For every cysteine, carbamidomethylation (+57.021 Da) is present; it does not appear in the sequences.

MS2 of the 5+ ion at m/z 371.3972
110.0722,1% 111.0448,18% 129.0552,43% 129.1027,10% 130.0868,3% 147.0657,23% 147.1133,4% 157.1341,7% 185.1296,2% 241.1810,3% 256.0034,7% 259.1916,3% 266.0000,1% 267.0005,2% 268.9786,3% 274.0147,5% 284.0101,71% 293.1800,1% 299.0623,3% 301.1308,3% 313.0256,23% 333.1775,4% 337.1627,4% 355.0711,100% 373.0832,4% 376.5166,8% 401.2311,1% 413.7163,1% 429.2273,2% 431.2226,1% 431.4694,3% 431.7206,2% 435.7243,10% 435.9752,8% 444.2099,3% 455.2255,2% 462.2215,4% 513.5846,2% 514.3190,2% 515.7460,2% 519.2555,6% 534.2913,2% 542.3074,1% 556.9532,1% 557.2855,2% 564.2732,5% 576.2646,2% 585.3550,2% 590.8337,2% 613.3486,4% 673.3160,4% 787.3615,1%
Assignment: LALKYHPDKNPNEGEK, highly likely, 90%
Chemical formula: C82H129N23O26
Mass error: +0.9 ppm
Intensity explained: 18%
Bonds covered: 10 of 15
Protein: DnaJ homolog subfamily A member 1 (DNAJA1, P31689)
Position in protein: 29-44
Protein's organism: Homo sapiens
Observed mass: 1851.950 Da
Peak assignments: imm(H) (110.0722), y1-H2O (129.1027), y1-NH3 (130.0868), y1 (147.1133), a2 (157.1341), b2 (185.1296), y3 (333.1775), y6 2+ (337.1627), y10 3+ (376.5166), y4-H2O (444.2099), y4 (462.2215), y9 2+ (515.7460), y13 3+ (519.2555), y14 3+ (556.9532), y14 3+ isotope (557.2855), y10 2+ (564.2732), y5 (576.2646), b10 2+ (590.8337), y6 (673.3160), y7 (787.3615)

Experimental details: Sample origin: Homo sapiens. Digestion: trypsin. The fragments were produced by HCD.